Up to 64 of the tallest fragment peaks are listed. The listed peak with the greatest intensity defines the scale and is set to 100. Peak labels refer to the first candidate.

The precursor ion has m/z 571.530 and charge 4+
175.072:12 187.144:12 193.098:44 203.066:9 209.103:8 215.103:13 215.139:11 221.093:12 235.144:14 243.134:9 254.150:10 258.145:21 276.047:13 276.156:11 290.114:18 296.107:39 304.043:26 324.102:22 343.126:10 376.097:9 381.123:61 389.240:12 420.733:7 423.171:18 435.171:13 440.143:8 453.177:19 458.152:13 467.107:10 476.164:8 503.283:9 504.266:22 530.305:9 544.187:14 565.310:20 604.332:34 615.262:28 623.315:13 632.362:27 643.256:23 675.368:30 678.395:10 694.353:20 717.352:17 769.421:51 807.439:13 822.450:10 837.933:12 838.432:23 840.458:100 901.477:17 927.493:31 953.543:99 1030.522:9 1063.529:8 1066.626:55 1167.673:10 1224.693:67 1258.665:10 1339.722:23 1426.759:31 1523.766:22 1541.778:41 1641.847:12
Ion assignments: 276.156 y2; 389.240 y3; 504.266 y4; 632.362 y5; 769.421 y6; 840.458 y7; 420.733 y7 2+; 953.543 y8; 1066.626 y9; 1167.673 y10; 1224.693 y11; 1339.722 y12; 1426.759 y13; 1541.778 y14; 221.093 b2; 381.123 b3; 544.187 b4; 643.256 b5; 258.145 y2-H2O; 822.450 y7-H2O; 1523.766 y14-H2O; 193.098 a2; 615.262 a5; 175.072 internal DS-CO; 187.144 internal TI-CO; 203.066 internal DS; 209.103 internal AH; 215.103 internal VD; 215.139 internal TI; 243.134 internal IE; 296.107 internal YC[Carbamidomethyl]-CO; 324.102 internal YC[Carbamidomethyl]; 423.171 internal C[Carbamidomethyl]YV
Top hit: GYC[Carbamidomethyl]YVVDSDGTIIAHKDIEK, high
Elemental formula: C100H155N25O34S | Cleavages seen: 17 of 19 | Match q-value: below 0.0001 | Measured neutral mass: 2282.091 Da

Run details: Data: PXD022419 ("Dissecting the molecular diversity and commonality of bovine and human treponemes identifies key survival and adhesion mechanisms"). Digest: trypsin. Instrument | Q Exactive.